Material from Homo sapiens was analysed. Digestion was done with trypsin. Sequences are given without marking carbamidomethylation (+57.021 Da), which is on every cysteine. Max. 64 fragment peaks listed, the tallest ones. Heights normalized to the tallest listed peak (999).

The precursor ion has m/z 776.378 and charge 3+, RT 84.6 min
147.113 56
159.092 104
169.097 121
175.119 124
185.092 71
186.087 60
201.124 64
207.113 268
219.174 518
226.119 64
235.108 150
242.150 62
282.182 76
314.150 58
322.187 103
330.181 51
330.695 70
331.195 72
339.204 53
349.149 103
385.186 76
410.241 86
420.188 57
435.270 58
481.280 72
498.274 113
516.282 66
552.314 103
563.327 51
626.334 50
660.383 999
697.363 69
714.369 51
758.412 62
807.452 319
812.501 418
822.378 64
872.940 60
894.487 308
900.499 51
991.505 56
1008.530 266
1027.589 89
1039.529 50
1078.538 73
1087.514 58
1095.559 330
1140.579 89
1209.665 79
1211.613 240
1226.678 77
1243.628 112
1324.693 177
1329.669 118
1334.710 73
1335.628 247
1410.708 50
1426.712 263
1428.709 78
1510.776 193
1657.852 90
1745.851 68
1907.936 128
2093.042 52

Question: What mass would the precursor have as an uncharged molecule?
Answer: Mass (neutral) 2326.112 Da, computed as (m/z − 1.00728) × 3.

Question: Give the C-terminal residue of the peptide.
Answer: K (lysine).

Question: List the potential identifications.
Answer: YANAYSFWLATIERSEMFK
Confidence in the match: firm, 99%
Could also be: -

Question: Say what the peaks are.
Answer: 207.113 = a_2, 1211.613 = y_10, 1510.776 = y_12, 1324.693 = y_11, 235.108 = b_2, 1907.936 = y_15, 159.092 = immonium W, 349.149 = b_3, 1657.852 = y_13, 1140.579 = y_9, 872.940 = y_14^2+, 420.188 = b_4, 147.113 = y_1, 2093.042 = y_17, 1039.529 = y_8

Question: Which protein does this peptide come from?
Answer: Collagen alpha-1(IV) chain (COL4A1, P02462), residues 1625 to 1643.

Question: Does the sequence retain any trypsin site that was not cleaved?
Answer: Missed cleavages: 1; C-terminal to R14.

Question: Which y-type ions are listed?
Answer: y1, y8, y9, y10, y11, y12, y13, y14, y15 and y17.